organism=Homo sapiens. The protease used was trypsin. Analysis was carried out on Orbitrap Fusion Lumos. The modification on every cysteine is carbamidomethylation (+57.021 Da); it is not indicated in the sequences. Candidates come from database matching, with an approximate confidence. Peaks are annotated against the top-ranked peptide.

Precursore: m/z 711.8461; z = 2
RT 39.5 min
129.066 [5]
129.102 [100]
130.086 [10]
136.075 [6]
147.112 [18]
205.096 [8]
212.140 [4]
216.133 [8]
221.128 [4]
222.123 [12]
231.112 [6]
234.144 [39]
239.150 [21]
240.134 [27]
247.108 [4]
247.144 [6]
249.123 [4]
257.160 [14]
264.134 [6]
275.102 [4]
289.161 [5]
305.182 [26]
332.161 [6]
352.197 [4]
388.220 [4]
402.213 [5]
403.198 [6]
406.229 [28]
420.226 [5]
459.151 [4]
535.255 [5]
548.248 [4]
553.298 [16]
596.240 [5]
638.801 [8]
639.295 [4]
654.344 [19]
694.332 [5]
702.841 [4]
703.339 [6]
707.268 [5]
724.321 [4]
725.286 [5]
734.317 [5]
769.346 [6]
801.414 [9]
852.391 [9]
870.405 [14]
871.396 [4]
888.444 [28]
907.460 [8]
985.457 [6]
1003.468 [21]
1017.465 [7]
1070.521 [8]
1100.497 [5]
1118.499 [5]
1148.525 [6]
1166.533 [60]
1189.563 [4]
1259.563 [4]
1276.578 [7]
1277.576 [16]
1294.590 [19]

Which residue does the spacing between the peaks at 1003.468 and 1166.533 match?
Observed difference: 163.065. Matching residue: tyrosine (Y). Residue mass: 163.063.

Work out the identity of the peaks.
  147.112 y_1 +K
  234.144 y_2 +S
  305.182 y_3 +A
  406.229 y_4 +T
  553.298 y_5 +F
  654.344 y_6 +T
  801.414 y_7 +F
  888.444 y_8 +S
  1003.468 y_9 +D
  1166.533 y_10 +Y
  1294.590 y_11 +Q
  257.160 b_2 +KQ
  420.226 b_3 +Y
  535.255 b_4 +D
  769.346 b_6 +SF
  870.405 b_7 +T
  1017.465 b_8 +F
  1118.499 b_9 +T
  1189.563 b_10 +A
  1276.578 b_11 +S
  638.801 b_11++
  129.102 y_1-H2O
  130.086 y_1-NH3
  216.133 y_2-H2O
  388.220 y_4-H2O
  985.457 y_9-H2O
  1148.525 y_10-H2O
  1277.576 y_11-NH3
  639.295 y_11-NH3++
  239.150 b_2-H2O
  240.134 b_2-NH3
  402.213 b_3-H2O
  403.198 b_3-NH3
  852.391 b_7-H2O
  1100.497 b_9-H2O
  1259.563 b_11-NH3
  702.841 parent-H2O++
  703.339 parent-NH3++
  221.128 int FT-CO
  231.112 int FT-H2O
  249.123 int FT
  136.075 imm Y

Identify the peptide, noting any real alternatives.
1. KQYDSFTFTASK (99%)

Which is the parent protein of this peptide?
Transmembrane emp24 domain-containing protein 7 (TMED7, Q9Y3B3), residues 91 to 102; it is shared, with other genes numbering 1.

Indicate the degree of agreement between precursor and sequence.
The m/z should be 711.8486 in theory, so the error is -3.5 ppm.

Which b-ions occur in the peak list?
b2, b3, b4, b6, b7, b8, b9, b10 and b11.

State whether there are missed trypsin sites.
Cleavage did not occur after K1; the total is 1.